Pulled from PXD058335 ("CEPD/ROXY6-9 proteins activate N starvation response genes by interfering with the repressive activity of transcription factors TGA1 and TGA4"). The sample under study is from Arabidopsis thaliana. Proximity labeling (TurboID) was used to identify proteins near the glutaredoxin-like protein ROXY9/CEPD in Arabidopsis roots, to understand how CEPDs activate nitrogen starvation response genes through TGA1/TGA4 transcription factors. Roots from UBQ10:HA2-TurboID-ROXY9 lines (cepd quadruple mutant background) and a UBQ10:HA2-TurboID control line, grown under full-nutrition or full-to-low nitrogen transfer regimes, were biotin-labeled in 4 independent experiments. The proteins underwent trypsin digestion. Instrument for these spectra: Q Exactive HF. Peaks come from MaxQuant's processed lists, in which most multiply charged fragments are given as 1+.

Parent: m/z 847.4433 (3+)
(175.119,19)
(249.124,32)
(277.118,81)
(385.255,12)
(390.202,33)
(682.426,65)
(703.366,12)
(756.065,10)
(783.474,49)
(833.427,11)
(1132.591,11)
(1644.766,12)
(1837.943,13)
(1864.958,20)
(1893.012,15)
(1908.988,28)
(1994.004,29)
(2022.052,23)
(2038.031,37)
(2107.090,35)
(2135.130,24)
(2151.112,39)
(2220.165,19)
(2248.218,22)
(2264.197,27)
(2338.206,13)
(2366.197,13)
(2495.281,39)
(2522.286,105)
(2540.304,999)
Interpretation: no confident match
Precursor neutral mass: 2539.308 Da